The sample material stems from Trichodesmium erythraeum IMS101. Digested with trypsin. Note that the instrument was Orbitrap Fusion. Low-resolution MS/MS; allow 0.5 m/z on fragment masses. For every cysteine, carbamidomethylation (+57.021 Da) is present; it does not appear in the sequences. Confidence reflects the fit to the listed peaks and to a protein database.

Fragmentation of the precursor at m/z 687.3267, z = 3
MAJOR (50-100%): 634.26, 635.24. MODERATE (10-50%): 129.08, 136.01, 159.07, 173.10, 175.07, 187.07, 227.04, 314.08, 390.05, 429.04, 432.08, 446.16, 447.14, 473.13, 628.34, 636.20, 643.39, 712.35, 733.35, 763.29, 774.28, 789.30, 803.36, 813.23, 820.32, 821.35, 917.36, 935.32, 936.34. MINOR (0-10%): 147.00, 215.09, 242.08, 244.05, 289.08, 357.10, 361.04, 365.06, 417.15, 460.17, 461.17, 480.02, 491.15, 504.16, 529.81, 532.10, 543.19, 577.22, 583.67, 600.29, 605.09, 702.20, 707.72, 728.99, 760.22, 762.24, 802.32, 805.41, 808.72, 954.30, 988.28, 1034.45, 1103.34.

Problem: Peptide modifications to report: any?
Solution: None.

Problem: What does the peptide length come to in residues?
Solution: 19 residues in total.

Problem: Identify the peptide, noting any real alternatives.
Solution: VSFDSPEYTVDSVGMGTLR, probability 99%

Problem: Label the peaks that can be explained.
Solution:
m/z 175.07: y1
m/z 446.16: y4
m/z 577.22: y5
m/z 289.08: y5^2
m/z 634.26: y6
m/z 733.35: y7
m/z 820.32: y8
m/z 935.32: y9
m/z 1034.45: y10
m/z 763.29: y14^2
m/z 187.07: b2
m/z 762.24: b7
m/z 802.32: y8-18
m/z 803.36: y8-17
m/z 917.36: y9-18
m/z 159.07: a2
m/z 136.01: immonium Y
m/z 821.35: y8 13C
m/z 936.34: y9 13C

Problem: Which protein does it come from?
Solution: GDP-mannose 4,6-dehydratase (gmd, Q118X8), residues 96 to 114.

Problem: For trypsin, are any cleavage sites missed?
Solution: No site was missed.

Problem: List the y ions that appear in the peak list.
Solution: y1, y4, y5, y6, y7, y8, y9, y10 and y14.

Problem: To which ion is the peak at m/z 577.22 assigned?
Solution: The ion y5 gives the peak at m/z 577.22; it corresponds to the last 5 residues (MGTLR), charge 1+.